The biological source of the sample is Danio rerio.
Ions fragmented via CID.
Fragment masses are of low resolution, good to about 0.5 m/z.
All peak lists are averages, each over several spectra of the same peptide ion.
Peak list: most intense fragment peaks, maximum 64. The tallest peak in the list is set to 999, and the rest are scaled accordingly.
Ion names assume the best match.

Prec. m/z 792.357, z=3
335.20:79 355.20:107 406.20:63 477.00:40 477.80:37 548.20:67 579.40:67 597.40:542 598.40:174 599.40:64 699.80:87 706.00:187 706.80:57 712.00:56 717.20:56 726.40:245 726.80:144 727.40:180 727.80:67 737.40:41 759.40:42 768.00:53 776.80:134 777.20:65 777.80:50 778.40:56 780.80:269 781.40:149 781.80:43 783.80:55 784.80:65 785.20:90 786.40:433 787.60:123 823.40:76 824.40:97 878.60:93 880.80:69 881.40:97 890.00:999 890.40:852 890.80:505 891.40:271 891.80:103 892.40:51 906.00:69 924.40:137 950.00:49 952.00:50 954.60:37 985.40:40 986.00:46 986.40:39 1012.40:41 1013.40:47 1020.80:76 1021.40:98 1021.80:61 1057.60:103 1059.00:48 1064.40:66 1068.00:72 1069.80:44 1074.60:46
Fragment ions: y3 335.20; y4 406.20; b5 597.40; b5 iso1 598.40; y15(2+) 726.40; y16(2+) 776.80; parent-H2O(3+) 786.40; b7 823.40; y10 or b16(2+) 878.60; y18(2+) 890.00; b8 924.40; b18(2+) 950.00; y19(2+) 954.60; b19(2+) 985.40; b9 1021.40
Peptide matches:
1. LEPQEPETPMETDGDSAAAASTK [very high, 99%]
PTMs: none; Chemical formula: C97H155N25O42S; Monoisotopic mass: 2374.0482 Da; Cleavages seen: 8 of 22